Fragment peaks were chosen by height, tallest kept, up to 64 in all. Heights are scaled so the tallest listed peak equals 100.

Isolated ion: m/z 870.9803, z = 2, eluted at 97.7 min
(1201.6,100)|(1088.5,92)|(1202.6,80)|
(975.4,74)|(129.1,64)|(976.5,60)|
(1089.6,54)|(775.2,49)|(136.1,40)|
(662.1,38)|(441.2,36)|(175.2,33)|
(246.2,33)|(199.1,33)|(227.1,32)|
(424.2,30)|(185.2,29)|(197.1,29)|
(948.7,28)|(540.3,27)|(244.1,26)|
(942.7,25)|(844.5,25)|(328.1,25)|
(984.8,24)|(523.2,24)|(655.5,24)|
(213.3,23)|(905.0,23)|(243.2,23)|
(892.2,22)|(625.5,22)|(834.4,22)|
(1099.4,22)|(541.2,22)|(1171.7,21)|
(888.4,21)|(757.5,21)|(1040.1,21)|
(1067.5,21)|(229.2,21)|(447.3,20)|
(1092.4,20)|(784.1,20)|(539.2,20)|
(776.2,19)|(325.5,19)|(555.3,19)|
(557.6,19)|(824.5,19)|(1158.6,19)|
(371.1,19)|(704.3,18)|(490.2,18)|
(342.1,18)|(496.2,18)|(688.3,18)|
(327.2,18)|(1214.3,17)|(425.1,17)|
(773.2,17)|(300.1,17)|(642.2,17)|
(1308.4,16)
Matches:
1. VLNNVIISLLGDEDAR: 0.99
Mods: none
Precursor mass error: +2.5 ppm
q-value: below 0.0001
Residues the ladder does not order: V1-L2, G11-D12, E13-D14
Peak identities:
y1	175.2
a2	185.2
b2	213.3
y2-NH3	229.2
y2	246.2
b3	327.2
b4-NH3	424.2
b4	441.2
y4	490.2
b5-NH3	523.2
b5	540.3
a6	625.5
y6	662.1
y7	775.2
y7 13C	776.2
y8	888.4
y9	975.4
y10	1088.5
y10 13C	1089.6
y11	1201.6
y11 13C	1202.6

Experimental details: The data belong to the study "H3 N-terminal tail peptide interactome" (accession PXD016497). In terms of species, the sample is from Xenopus laevis. Recorded for this sample: material: egg extract; extract: biotinylated H3.3 N-terminal tail peptide pull-down, streptavidin beads. The digestion used trypsin. Instrument used: Orbitrap Fusion. Fragmentation used: HCD. Fragment tolerance: 0.5 m/z.